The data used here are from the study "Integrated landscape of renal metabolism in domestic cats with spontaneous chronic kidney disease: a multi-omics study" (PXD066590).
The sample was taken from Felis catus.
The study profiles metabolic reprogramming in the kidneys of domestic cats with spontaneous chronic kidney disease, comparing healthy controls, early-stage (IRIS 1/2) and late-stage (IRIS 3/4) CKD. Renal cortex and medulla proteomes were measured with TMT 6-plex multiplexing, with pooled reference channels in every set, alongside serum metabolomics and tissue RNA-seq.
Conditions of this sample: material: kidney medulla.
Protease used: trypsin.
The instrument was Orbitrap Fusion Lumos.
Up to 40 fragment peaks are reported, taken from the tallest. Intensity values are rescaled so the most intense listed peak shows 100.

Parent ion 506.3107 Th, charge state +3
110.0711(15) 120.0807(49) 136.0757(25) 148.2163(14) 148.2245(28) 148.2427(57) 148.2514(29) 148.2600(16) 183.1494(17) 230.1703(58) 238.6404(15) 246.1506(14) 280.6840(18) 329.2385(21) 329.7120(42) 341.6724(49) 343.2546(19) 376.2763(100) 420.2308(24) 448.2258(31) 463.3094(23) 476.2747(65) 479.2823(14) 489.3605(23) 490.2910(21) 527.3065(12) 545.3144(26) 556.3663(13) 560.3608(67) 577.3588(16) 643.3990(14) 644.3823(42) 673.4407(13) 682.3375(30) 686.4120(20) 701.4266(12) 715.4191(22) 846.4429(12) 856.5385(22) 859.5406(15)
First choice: (tmt)-VM(ox)LPSLAPSK(tmt)
Certainty: 0.99
Not ruled out: none
PTMs: a TMT 6/10/11-plex tag on the N-terminus, oxidation on M2 and a TMT 6/10/11-plex tag on K10 | Theoretical neutral mass: 1515.9100 Da | Intensity explained: 33% | Backbone bonds with an ion: 6 of 9 | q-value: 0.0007 | Organism: Felis catus | Observed mass: 1515.910 Da | Order not shown by the fragments: L3-P4, S5-A7
Peak assignments:
mz,ion
230.17,cleaved tag
280.68,y3++
329.24,b1
376.28,y1
463.31,y2
476.27,b2
560.36,y3
686.41,b4